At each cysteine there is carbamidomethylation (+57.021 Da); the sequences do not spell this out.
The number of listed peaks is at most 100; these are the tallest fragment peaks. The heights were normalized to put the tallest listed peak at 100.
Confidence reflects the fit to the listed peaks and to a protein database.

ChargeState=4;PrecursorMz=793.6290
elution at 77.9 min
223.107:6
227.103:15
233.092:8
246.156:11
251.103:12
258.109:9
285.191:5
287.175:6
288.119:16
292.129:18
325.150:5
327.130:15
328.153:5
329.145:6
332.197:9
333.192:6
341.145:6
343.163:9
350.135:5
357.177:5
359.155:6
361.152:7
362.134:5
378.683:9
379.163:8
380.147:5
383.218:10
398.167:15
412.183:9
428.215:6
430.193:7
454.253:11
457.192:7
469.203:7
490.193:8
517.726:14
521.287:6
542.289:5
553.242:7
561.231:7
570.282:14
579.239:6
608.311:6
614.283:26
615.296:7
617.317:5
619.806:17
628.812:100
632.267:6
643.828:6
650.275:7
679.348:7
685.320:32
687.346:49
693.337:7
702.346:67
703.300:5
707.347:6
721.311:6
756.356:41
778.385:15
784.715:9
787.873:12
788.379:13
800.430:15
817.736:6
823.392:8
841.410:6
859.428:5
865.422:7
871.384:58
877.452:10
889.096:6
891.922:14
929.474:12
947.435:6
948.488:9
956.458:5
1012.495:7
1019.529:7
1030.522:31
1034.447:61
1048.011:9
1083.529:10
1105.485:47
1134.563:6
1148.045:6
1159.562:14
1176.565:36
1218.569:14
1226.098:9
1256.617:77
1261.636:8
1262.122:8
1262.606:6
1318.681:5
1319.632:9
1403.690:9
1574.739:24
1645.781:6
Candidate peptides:
1. GAYSEAAAVGEAALQHAPSATLAYDAACAHAR [0.99]
PTMs: only the fixed ones | Theoretical neutral mass: 3170.4840 Da | Precursor error: +0.9 ppm | Intensity explained: 50% | Bonds covered: 24 of 31 | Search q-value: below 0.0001 | Observed mass: 3170.487 Da | Residues whose order the peaks leave open: G1-Y3, E5-A6, L14-Q15, P18-A20, A31-R32
Assigned peaks:
- 223.107: int. YS-CO
- 233.092: int. YS-H2O
- 246.156: y2+
- 251.103: int. YS
- 258.109: int. GEA
- 288.119: int. SEA
- 292.129: b3+
- 329.145: int. GEAA
- 343.163: y6++
- 350.135: int. AYD
- 357.177: int. AVGE
- 359.155: int. SEAA
- 361.152: b4-H2O+
- 362.134: int. YSE-H2O
- 378.683: y7++
- 379.163: b4+
- 380.147: int. YSE
- 383.218: y3+
- 454.253: y4+
- 490.193: b5-H2O+
- 517.726: y9++
- 553.242: y10++
- 561.231: b6-H2O+
- 579.239: b6+
- 614.283: y5+
- 632.267: b7-H2O+
- 650.275: b7+
- 685.320: y6+
- 703.300: b8-H2O+
- 721.311: b8+
- 756.356: y7+
- 784.715: y23+++
- 787.873: y15++
- 817.736: y24+++
- 823.392: y16++
- 841.410: y25+++
- 871.384: y8+
- 891.922: y17++
- 947.435: y18-NH3++
- 1012.495: y19++
- 1034.447: y9+
- 1048.011: y20++
- 1083.529: y21++
- 1105.485: y10+
- 1148.045: y22++
- 1176.565: y23++
- 1218.569: y11+
- 1226.098: y24++
- 1319.632: y12+
- 1574.739: y15+
- 1645.781: y16+
Likely interfering peptide: AIFPETELPEQWK [z=2] - b3+ 332.197, y2+ 333.192, y5+ 687.346, b7+ 788.379, y6+ 800.430, y7+ 929.474, y8+ 1030.522, y9+ 1159.562, y10+ 1256.617, y11+ 1403.690

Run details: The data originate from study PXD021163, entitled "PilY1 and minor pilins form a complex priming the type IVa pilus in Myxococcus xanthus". Organism: Myxococcus xanthus DK 1622. Sample details: strain: DK1622 derivative. Digestion enzyme: trypsin. The instrument was Q Exactive.